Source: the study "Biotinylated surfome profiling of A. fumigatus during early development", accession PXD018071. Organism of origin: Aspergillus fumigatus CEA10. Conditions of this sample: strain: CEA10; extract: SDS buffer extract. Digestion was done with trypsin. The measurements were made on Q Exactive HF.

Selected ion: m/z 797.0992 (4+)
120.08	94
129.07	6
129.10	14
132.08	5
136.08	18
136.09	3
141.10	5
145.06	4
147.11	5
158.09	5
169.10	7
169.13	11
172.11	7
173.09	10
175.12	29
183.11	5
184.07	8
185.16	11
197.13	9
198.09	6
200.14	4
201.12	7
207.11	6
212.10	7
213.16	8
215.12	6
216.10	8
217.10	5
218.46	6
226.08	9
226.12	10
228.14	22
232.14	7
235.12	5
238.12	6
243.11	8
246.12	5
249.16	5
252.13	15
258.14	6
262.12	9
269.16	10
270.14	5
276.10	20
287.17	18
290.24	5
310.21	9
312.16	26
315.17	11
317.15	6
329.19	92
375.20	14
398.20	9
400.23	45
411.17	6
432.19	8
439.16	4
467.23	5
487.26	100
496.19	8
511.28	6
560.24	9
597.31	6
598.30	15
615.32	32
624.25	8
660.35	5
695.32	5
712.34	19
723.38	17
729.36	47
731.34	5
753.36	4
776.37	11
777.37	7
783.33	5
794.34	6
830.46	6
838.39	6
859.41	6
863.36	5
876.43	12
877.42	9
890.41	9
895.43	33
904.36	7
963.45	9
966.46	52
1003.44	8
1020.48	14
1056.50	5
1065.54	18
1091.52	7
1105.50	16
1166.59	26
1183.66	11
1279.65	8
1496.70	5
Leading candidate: AGM(+15.99)YGQPHGFSYDHSSSPATAGSFNQSAPGR [99%]
Modifications: oxidation on M3; Theoretical neutral mass: 3184.3693 Da; Error: -0.5 ppm; Bonds covered: 16 of 30; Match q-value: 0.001; From protein: RNA polymerase II degradation factor 1 (KXV57_007049, A0A8H4HSN5); Position in protein: 707-737; Protein's organism: Aspergillus fumigatus; Precursor neutral mass: 3184.368 Da; Order not shown by the fragments: A1-G2, P7-T20
What each peak is: imm(F) at 120.08 | b2 at 129.07 | imm(Y) at 136.08 | int. PA-CO at 141.10 | int. GS at 145.06 | y1-NH3 at 158.09 | int. PA at 169.10 | int. AT at 173.09 | y1 at 175.12 | int. QS-H2O at 198.09 | b3-CH4SO at 212.10 | y2-NH3 at 215.12 | int. QS at 216.10 | int. QP at 226.12 | y2 at 232.14 | int. PH at 235.12 | int. NQ at 243.11 | int. PAT-H2O at 252.13 | int. FN at 262.12 | int. PAT at 270.14 | b3 at 276.10 | y3-NH3 at 312.16 | int. TAGS at 317.15 | y3 at 329.19 | int. PATAG at 398.20 | y4 at 400.23 | a4 at 411.17 | b5-CH4SO at 432.19 | b4 at 439.16 | y5 at 487.26 | b5 at 496.19 | b6-CH4SO at 560.24 | y6-H2O at 597.31 | y6-NH3 at 598.30 | y6 at 615.32 | b6 at 624.25 | y7-NH3 at 712.34 | y7 at 729.36 | y8-NH3 at 859.41 | y8 at 876.43 | b17-H2O²⁺ at 904.36 | y9 at 963.45 | y10-NH3 at 1003.44 | y10 at 1020.48 | y11 at 1091.52